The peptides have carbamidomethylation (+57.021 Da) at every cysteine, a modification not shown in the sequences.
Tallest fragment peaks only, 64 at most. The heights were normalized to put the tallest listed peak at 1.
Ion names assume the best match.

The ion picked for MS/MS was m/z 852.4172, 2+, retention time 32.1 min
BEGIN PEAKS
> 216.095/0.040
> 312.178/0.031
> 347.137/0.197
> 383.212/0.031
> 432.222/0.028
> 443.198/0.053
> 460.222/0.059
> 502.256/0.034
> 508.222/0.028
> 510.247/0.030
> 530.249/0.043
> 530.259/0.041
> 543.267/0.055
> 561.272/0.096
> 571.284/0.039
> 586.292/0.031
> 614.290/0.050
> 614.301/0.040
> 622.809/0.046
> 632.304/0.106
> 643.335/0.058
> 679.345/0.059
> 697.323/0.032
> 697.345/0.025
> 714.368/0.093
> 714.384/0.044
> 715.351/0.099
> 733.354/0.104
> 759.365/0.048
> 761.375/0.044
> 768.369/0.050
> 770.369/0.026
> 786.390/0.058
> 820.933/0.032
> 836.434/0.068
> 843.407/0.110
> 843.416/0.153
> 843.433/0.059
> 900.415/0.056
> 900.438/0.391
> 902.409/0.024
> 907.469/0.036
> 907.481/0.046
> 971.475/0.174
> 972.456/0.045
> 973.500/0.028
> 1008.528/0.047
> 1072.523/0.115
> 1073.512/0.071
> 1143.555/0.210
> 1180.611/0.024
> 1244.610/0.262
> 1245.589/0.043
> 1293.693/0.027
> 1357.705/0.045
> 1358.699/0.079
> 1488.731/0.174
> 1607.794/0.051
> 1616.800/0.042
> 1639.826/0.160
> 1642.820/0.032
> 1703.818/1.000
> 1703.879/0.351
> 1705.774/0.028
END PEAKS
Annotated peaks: 312.178: y2 +HR; 383.212: y3 +A; 530.249: y4 +M(ox); 643.335: y5 +I; 714.368: y6 +A; 843.416: y7 +E; 900.438: y8 +G; 971.475: y9 +A; 1072.523: y10 +T; 1143.555: y11 +A; 1244.610: y12 +T; 622.809: y12 2+; 1357.705: y13 +L; 679.345: y13 2+; 1488.731: y14 +M; 1616.800: y15 +Q; 216.095: b2 +SQ; 347.137: b3 +M; 460.222: b4 +L; 561.272: b5 +T; 632.304: b6 +A; 733.354: b7 +T; 697.345: y6-NH3; 836.434: y8-CH4SO; 907.481: y9-CH4SO; 1008.528: y10-CH4SO; 1180.611: y12-CH4SO; 614.290: y12-NH3 2+; 1293.693: y13-CH4SO; 443.198: b4-NH3; 543.267: b5-H2O; 614.301: b6-H2O; 715.351: b7-H2O; 786.390: b8-H2O; 972.456: b10-H2O; 843.407: parent-H2O 2+; 1703.818: parent
Shortlist:
1. SQMLTATAGEAIM(ox)AHR | firm, 99%
Molecular formula: C69H118N22O24S2; Monoisotopic mass: 1702.8131 Da; Mass error: +4.0 ppm; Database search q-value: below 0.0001; Source protein: Large ribosomal subunit assembly factor BipA (typA, A0A3M7TIZ1); Order taken from the database: H15-R16

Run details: Species of origin: Chryseobacterium nematophagum. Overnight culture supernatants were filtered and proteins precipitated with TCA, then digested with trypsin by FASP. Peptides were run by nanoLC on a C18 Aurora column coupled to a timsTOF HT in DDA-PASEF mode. Recorded for this sample: material: culture supernatant (secreted proteins); time: overnight culture; extract: TCA precipitation. Enzymatic digestion was performed using trypsin. The instrument was timsTOF HT.